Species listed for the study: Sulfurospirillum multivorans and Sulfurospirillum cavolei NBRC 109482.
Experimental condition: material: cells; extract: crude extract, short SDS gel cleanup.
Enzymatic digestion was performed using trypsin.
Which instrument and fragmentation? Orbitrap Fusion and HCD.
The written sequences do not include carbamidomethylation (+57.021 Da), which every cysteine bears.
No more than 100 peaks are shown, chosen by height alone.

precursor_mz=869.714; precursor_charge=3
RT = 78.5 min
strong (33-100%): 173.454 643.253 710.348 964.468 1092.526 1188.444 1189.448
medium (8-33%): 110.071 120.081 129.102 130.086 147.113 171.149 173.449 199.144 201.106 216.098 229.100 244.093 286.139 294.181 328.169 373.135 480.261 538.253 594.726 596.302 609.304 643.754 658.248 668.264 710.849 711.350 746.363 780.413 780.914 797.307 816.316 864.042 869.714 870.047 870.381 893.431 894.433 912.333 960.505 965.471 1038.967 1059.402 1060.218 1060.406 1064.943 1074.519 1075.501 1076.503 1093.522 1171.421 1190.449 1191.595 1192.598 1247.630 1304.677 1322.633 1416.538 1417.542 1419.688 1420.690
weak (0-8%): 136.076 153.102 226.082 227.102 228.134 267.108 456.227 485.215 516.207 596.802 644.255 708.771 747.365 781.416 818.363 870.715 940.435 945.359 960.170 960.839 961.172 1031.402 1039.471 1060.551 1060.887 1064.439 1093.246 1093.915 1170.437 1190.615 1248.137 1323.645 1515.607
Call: NEESAHEDFEPMVQAFHEWFK
Est. probability: 0.99
Elemental formula: C118H159N29O37S; Calculated mass: 2606.1172 Da; Organism: Sulfurospirillum multivorans; Order not fixed by the main ion series: N1-E2, S4-A5
What each peak is: 147.113 -> y1; 294.181 -> y2; 480.261 -> y3; 609.304 -> y4; 746.363 -> y5; 893.431 -> y6; 964.468 -> y7; 1092.526 -> y8; 1191.595 -> y9; 596.302 -> y9 2+; 1322.633 -> y10; 1419.688 -> y11; 710.348 -> y11 2+; 1038.967 -> y16 2+; 244.093 -> b2; 373.135 -> b3; 668.264 -> b6; 797.307 -> b7; 912.333 -> b8; 1059.402 -> b9; 1188.444 -> b10; 594.726 -> b10 2+; 643.253 -> b11 2+; 1416.538 -> b12; 708.771 -> b12 2+; 1515.607 -> b13; 1064.439 -> b18 2+; 129.102 -> y1-H2O; 130.086 -> y1-NH3; 1074.519 -> y8-H2O; 1075.501 -> y8-NH3; 538.253 -> y8-NH3 2+; 226.082 -> b2-H2O; 1170.437 -> b10-H2O; 1171.421 -> b10-NH3; 216.098 -> a2; 1031.402 -> a9; 864.042 -> p-NH3 3+; 869.714 -> p 3+; 201.106 -> internal-PM-CO; 227.102 -> internal-EP; 228.134 -> internal-VQ; 229.100 -> internal-PM; 267.108 -> internal-HE; 328.169 -> internal-PMV; 456.227 -> internal-PMVQ; 485.215 -> internal-AFHE; 110.071 -> immonium H; 120.081 -> immonium F; 596.802 -> y9 2+ isotope; 643.754 -> b11 2+ isotope; 644.255 -> b11 2+ 2nd isotope; 710.849 -> y11 2+ isotope; 711.350 -> y11 2+ 2nd isotope; 747.365 -> y5 isotope; 870.047 -> p 3+ isotope; 870.381 -> p 3+ 2nd isotope; 870.715 -> p 3+ 3rd isotope; 894.433 -> y6 isotope; 965.471 -> y7 isotope; 1039.471 -> y16 2+ isotope; 1060.406 -> b9 isotope; 1064.943 -> b18 2+ isotope; 1076.503 -> y8-NH3 isotope; 1093.522 -> y8 isotope; 1189.448 -> b10 isotope; 1190.449 -> b10 2nd isotope; 1192.598 -> y9 isotope; 1323.645 -> y10 isotope; 1417.542 -> b12 isotope; 1420.690 -> y11 isotope